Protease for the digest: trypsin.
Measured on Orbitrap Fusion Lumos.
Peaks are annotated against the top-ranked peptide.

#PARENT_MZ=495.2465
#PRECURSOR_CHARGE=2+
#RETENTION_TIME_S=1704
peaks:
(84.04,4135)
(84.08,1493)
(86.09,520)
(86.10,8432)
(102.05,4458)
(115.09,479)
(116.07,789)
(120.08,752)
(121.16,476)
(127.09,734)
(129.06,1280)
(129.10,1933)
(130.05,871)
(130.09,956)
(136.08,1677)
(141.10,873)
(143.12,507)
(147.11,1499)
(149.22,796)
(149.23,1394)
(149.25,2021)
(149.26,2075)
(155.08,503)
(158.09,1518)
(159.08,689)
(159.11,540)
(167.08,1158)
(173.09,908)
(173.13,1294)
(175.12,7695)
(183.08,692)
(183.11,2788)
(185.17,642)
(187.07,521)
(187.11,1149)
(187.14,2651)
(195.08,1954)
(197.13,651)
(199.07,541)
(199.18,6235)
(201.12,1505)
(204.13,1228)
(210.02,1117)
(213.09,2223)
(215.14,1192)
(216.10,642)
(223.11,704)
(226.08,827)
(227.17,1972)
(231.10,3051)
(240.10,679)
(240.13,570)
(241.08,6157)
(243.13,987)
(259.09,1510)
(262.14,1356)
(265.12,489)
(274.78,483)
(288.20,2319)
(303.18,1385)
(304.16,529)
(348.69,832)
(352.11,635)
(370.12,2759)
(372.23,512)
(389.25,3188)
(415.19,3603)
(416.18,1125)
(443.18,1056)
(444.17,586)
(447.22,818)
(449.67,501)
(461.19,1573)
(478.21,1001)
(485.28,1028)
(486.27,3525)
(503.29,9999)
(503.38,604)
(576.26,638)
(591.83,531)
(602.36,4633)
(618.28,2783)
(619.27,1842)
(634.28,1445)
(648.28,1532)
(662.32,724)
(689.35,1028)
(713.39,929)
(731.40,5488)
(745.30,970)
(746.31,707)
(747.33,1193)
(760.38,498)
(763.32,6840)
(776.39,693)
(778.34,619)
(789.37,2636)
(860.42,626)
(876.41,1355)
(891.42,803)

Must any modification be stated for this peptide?
No, nothing to report.

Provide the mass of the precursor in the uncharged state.
988.478 Da; that is (m/z − 1.00728) times 2.

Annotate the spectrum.
Imm-E-H2O (84.04) | Imm-L/I (86.10) | a1 (102.05) | y1-NH3 (158.09) | y1 (175.12) | a2 (231.10) | b2-H2O (241.08) | b2 (259.09) | y2 (288.20) | b3-H2O (370.12) | y3-NH3 (372.23) | y3 (389.25) | y4-H2O (485.28) | y4-NH3 (486.27) | y4 (503.29) | y5 (602.36) | y6-H2O (713.39) | y6 (731.40)

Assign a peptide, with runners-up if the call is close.
1) EEEVNTLR - 99%

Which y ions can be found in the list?
y1, y2, y3, y4, y5 and y6.

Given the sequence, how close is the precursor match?
Theoretical m/z = 495.2485, thus error = -4.1 ppm.

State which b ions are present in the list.
b2.

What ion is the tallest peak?
The signal at m/z 503.29 corresponds to y4, namely the last 4 residues (NTLR), charge 1+.